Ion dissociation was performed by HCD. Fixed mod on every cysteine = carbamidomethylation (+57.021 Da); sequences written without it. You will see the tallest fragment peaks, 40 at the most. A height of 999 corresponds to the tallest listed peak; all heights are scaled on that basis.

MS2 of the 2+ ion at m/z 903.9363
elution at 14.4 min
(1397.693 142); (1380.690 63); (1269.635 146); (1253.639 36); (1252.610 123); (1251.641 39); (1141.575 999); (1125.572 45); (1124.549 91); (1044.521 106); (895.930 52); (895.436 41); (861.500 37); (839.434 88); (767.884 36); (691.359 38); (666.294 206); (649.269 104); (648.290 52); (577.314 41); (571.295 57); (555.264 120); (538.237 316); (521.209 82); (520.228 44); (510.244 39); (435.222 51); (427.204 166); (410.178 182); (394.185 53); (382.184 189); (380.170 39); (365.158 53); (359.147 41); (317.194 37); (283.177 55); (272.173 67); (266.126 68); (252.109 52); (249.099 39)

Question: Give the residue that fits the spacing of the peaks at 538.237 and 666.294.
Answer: Measured gap 128.057 versus residue mass 128.059: a match to glutamine (Q).

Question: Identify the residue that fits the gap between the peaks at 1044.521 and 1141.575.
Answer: Spacing 97.054 -> proline (P), residue mass 97.053.

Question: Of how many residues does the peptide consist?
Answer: It contains 16 residues.

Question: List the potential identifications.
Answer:
1) TGNHQQPPQQNTGFPR: 99%

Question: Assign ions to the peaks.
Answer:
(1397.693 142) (y12); (1380.690 63) (?); (1269.635 146) (y11); (1253.639 36) (?); (1252.610 123) (y11-NH3); (1251.641 39) (y11-H2O); (1141.575 999) (y10); (1125.572 45) (?); (1124.549 91) (y10-NH3); (1044.521 106) (y9); (895.930 52) (precursor-NH3^2 isotope); (895.436 41) (precursor-NH3^2); (861.500 37) (?); (839.434 88) (?); (767.884 36) (y13^2); (691.359 38) (y6); (666.294 206) (b6); (649.269 104) (b6-NH3); (648.290 52) (b6-H2O); (577.314 41) (y5); (571.295 57) (y10^2); (555.264 120) (?); (538.237 316) (b5); (521.209 82) (b5-NH3); (520.228 44) (b5-H2O); (510.244 39) (a5); (435.222 51) (?); (427.204 166) (?); (410.178 182) (b4); (394.185 53) (int(HQQ)); (382.184 189) (a4); (380.170 39) (int(NHQ)); (365.158 53) (?); (359.147 41) (?); (317.194 37) (?); (283.177 55) (?); (272.173 67) (y2); (266.126 68) (int(HQ)); (252.109 52) (int(NH)); (249.099 39) (?)